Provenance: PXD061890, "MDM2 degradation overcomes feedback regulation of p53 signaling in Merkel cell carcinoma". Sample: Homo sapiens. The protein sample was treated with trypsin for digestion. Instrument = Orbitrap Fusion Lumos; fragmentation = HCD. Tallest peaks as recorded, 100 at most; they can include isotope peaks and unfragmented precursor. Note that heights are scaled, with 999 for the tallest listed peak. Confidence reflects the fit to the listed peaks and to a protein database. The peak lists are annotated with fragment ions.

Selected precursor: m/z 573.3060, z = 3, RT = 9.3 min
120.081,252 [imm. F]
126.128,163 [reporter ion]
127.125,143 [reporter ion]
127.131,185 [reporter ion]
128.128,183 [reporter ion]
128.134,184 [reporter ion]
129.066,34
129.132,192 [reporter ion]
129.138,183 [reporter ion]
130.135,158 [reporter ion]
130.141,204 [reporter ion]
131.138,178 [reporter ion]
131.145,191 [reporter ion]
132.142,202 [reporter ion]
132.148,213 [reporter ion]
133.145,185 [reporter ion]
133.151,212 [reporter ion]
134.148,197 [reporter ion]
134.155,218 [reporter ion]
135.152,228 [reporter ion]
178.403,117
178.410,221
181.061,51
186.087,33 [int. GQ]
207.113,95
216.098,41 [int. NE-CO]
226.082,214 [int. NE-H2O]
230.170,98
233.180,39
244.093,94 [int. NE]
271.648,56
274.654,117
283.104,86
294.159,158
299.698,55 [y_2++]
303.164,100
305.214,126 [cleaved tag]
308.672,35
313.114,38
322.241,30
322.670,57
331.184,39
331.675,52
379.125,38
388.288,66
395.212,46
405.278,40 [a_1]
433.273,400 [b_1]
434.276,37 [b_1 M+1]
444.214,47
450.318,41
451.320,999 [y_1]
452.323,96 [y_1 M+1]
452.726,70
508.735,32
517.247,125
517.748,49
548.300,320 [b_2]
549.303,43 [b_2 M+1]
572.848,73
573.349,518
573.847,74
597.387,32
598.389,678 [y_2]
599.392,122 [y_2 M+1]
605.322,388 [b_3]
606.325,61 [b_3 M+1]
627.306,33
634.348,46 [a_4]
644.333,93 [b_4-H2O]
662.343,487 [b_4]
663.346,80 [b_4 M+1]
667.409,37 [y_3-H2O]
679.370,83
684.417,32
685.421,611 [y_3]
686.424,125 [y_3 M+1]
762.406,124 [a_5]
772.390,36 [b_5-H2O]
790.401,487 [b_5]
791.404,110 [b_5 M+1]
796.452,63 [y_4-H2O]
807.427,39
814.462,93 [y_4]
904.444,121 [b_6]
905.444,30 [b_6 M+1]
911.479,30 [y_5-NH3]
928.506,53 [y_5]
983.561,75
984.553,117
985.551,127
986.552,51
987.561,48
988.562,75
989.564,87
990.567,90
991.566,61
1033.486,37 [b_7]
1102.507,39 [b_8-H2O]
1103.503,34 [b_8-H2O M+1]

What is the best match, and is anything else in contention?
[TMTpro]-QDGGQNESFK[TMTpro]
Est. probability: 0.99

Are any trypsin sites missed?
Missed sites: 0.

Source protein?
Probable ATP-dependent RNA helicase DDX46 (DDX46, Q7L014), residues 921 to 930.

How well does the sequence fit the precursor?
The mass error is +2.0 ppm, as the calculated m/z is 573.3049.